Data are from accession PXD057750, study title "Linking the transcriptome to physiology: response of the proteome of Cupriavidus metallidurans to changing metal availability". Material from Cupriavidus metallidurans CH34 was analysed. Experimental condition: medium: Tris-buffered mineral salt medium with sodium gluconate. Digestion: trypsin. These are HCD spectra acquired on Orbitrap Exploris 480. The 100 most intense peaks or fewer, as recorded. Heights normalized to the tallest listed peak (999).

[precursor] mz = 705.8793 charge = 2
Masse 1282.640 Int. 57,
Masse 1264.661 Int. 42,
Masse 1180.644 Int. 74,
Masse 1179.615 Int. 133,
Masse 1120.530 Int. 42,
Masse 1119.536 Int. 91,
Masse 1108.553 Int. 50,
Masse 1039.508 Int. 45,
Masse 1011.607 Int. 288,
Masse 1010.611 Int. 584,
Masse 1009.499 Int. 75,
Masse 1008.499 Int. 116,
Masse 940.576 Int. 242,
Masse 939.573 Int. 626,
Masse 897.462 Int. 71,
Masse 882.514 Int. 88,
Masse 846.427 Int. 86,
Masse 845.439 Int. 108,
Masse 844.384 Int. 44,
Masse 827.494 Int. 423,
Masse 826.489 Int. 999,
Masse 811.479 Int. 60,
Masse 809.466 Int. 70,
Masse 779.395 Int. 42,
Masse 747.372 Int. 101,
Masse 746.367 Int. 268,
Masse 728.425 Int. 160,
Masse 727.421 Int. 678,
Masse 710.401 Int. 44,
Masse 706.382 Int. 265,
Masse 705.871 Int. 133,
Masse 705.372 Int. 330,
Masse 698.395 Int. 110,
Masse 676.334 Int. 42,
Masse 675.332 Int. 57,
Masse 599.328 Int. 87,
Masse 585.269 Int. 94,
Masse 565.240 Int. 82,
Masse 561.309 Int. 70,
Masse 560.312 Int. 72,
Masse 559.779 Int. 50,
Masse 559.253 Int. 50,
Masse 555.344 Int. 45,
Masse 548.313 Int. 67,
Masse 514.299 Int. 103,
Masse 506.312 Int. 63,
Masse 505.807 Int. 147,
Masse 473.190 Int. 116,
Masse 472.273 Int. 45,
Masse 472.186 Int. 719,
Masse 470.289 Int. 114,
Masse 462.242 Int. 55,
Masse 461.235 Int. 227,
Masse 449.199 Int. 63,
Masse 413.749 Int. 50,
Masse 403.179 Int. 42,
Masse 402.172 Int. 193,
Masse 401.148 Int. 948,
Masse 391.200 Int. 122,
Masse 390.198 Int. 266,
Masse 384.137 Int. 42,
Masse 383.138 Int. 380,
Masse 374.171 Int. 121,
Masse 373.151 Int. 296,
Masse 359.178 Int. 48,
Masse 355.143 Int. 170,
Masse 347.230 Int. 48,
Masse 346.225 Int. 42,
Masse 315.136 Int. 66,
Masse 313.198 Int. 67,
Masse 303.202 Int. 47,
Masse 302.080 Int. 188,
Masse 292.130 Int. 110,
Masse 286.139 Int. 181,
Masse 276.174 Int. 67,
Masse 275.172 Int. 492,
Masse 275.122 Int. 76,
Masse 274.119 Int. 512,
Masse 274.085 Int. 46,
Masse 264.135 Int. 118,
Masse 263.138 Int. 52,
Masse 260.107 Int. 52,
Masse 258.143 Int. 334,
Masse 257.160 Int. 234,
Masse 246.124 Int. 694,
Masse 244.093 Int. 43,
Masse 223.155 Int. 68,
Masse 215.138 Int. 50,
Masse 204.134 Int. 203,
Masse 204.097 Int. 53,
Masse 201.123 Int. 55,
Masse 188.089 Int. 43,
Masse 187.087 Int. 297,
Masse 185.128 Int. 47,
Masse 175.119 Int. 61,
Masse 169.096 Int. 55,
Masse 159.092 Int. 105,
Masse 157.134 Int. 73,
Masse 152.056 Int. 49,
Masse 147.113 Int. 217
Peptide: C[Pyro-carbamidomethyl]GTVAIVGRPNVGK - moderate, 70%; or other - very weak, 30%
Measured neutral mass: 1409.744 Da
What each peak is:
826.49 → y8
401.15 → b4
472.19 → b5
727.42 → y7
939.57 → y9
1010.61 → y10
827.49 → y8 13C
383.14 → b4-H2O
258.14 → int(GTV)
373.15 → a4
1011.61 → y10 13C
940.58 → y9 13C
147.11 → y1
204.13 → y2
302.08 → b3
728.43 → y7 13C
505.81 → y10^2
473.19 → b5 13C
470.29 → y9^2
514.30 → y5
585.27 → b6
157.13 → int(AI-CO)
897.46 → b9
809.47 → y8-NH3
313.20 → int(VGR)
506.31 → y10^2 13C
201.12 → int(TV)
413.75 → y8^2
1108.55 → b11
303.20 → y3
185.13 → int(AI)
274.09 → a3
555.34 → y11^2
710.40 → y7-NH3